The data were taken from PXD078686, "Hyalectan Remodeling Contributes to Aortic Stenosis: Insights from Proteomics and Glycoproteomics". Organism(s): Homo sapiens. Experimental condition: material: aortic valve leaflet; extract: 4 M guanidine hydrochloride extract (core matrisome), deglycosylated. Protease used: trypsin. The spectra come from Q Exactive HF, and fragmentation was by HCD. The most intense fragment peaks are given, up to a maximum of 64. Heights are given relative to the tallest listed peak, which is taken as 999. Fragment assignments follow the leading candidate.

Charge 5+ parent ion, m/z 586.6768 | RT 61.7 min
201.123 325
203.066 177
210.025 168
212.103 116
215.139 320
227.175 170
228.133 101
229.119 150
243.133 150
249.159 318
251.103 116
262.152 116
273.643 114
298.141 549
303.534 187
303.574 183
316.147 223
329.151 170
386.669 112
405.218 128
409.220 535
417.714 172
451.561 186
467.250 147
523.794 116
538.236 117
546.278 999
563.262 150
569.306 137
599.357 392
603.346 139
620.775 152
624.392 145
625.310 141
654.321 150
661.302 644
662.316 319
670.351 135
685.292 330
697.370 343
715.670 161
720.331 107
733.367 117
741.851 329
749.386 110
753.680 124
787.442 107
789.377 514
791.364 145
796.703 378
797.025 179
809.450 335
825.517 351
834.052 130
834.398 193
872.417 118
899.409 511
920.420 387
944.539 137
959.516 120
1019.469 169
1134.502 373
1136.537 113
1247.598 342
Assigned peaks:
y2: 262.15
y3: 409.22
y4: 546.28
y4++: 273.64
y5: 661.30
y6: 789.38
y7: 920.42
y8: 1019.47
y9: 1134.50
y10: 1247.60
y18+++: 753.68
y20+++: 834.40
b2: 229.12
b3: 316.15
y6-NH3++: 386.67
b3-H2O: 298.14
a2: 201.12
Best candidate: IDSLLEN[Deamidated]DRQQTHMLDVMQDHFSR (confidence 50%); else IDSLLENDRQQ[Deamidated]THMLDVMQDHFSR (confidence 15%); else IDSLLENDRQ[Deamidated]QTHMLDVMQDHFSR (confidence 15%); else IDSLLENDR[Deamidated]QQTHMLDVMQDHFSR (confidence 5%)
Protein match: Clusterin (CLU, P10909)
Taxon: Homo sapiens